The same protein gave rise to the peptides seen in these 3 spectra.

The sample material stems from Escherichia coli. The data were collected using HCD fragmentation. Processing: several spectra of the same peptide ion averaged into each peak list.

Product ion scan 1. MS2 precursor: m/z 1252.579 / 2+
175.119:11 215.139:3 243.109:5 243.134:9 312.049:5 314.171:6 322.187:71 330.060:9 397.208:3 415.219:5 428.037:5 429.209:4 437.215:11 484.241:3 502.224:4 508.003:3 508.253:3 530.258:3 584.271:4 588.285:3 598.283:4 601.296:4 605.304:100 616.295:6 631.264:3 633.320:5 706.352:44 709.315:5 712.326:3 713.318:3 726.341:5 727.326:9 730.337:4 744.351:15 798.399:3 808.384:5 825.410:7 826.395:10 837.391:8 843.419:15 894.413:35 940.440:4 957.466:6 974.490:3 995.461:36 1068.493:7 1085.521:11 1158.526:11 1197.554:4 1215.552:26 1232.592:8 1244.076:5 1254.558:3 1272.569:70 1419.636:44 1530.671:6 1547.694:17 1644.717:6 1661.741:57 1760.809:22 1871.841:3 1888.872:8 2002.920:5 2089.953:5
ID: IEATSNQVNQFGGYTGMTPADFR, 0.99
Peak assignments:
y1: 175.119
a2: 215.139
internal-NQ: 243.109
b2: 243.134
b3: 314.171
y2: 322.187
b4-H2O: 397.208
b4: 415.219
internal-SNQV: 429.209
y3: 437.215
b5-H2O: 484.241
y4: 508.253
b6-H2O: 598.283
y5: 605.304
b6: 616.295
y6: 706.352
b7-H2O: 726.341
b7-NH3: 727.326
b7: 744.351
b8-H2O: 825.410
b8-NH3: 826.395
y7: 837.391
b8: 843.419
y8: 894.413
b9-NH3: 940.440
b9: 957.466
y9: 995.461
b10-NH3: 1068.493
b10: 1085.521
y10: 1158.526
y11: 1215.552
b11: 1232.592
precursor-NH3^2: 1244.076
y12-H2O: 1254.558
y12: 1272.569
y13: 1419.636
y14-NH3: 1530.671
y14: 1547.694
y15-NH3: 1644.717
y15: 1661.741
y16: 1760.809
y17-NH3: 1871.841
y17: 1888.872
y18: 2002.920
y19: 2089.953

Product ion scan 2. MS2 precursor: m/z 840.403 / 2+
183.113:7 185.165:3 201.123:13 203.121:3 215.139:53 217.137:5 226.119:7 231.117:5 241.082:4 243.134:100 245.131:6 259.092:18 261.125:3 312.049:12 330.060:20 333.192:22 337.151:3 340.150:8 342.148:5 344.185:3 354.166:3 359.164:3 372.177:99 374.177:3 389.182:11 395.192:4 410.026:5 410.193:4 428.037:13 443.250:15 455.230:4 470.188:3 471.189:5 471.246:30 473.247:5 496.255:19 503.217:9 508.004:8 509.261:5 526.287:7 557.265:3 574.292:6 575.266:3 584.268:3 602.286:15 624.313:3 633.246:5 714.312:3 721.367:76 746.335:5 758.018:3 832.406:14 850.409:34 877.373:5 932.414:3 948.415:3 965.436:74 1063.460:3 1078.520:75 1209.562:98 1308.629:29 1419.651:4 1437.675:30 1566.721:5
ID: IEEVMLDEPQYWK, 0.99
Peak assignments:
internal-VM-CO: 203.121
a2: 215.139
internal-ML-CO: 217.137
internal-PQ: 226.119
internal-VM: 231.117
internal-EE-H2O: 241.082
b2: 243.134
internal-ML: 245.131
internal-EE: 259.092
y2: 333.192
a3: 344.185
b3-H2O: 354.166
b3: 372.177
internal-PQY: 389.182
a4: 443.250
internal-DEPQ: 470.188
b4: 471.246
internal-EVML: 473.247
y3: 496.255
a5: 574.292
internal-PQYW: 575.266
b5: 602.286
y4: 624.313
y5: 721.367
y6-H2O: 832.406
y6: 850.409
y7-NH3: 948.415
y7: 965.436
y8: 1078.520
y9: 1209.562
y10: 1308.629
y11-H2O: 1419.651
y11: 1437.675
y12: 1566.721

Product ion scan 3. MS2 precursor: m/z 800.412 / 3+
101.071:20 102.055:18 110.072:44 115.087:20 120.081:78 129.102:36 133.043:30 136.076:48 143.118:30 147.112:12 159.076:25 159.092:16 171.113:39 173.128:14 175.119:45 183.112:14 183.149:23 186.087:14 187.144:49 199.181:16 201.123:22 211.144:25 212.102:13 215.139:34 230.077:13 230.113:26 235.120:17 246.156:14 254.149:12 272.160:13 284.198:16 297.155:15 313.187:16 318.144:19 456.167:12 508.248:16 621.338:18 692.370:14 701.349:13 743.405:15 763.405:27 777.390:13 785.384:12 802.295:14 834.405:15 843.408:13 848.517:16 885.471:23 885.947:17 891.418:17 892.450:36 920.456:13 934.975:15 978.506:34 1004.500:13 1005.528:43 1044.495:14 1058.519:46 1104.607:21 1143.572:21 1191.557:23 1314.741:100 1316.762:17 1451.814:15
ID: IGIC[Carbamidomethyl]SVC[Carbamidomethyl]SAHPLVIEAALAFDR, 0.99
Peak assignments:
E immonium: 102.055
H immonium: 110.072
F immonium: 120.081
C(cam) immonium: 133.043
a2: 143.118
internal-SA: 159.076
b2: 171.113
y1: 175.119
internal-PL-CO: 183.149
internal-PL: 211.144
internal-HP: 235.120
b3: 284.198
internal-C[Carbamidomethyl]SAH: 456.167
y4: 508.248
y5: 621.338
y6: 692.370
y7: 763.405
y8: 892.450
y17^2: 934.975
y18^2: 978.506
y9: 1005.528
y19^2: 1058.519
y10: 1104.607
y21^2: 1143.572
y12: 1314.741
y13: 1451.814

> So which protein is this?
D-tagatose-1,6-bisphosphate aldolase subunit GatZ (gatZ, P0C8J8).

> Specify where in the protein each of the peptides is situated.
IGICSVCSAHPLVIEAALAFDR (14-35), IEATSNQVNQFGGYTGMTPADFR (43-65), IEEVMLDEPQYWK (315-327).

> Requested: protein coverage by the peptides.
58 of 420 residues, which is 14%.